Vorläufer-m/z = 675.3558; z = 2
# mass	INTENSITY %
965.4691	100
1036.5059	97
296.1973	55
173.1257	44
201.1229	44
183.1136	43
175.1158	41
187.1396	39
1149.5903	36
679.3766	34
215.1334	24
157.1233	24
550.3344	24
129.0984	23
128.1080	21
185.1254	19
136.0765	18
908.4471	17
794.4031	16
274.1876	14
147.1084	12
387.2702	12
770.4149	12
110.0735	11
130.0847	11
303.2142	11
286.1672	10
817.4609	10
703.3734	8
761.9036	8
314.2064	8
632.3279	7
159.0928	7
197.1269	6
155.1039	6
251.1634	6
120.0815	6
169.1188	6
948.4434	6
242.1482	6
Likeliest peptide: VTLAGNDEYIVR - almost certain, 99%
Modifications: none
Precursor error: -1.2 ppm
Backbone bonds with an ion: 9 of 11
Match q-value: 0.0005
Neutral mass: 1348.697 Da
Residues whose order the peaks leave open: V1-T2, V11-R12
Assignments:
274.1876  y2
387.2702  y3
550.3344  y4
679.3766  y5
794.4031  y6
908.4471  y7
965.4691  y8
1036.5059  y9
1149.5903  y10
201.1229  b2
314.2064  b3
948.4434  y8-NH3
183.1136  b2-H2O
296.1973  b3-H2O
173.1257  a2
242.1482  int(LAG)
136.0765  Y immonium

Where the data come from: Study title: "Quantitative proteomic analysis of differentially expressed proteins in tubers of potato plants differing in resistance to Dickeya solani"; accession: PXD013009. The sample analysed here came from Solanum tuberosum. Sample conditions: material: tuber tissue. Cleavage enzyme: trypsin. The mass spectrometer used for acquisition was Q Exactive.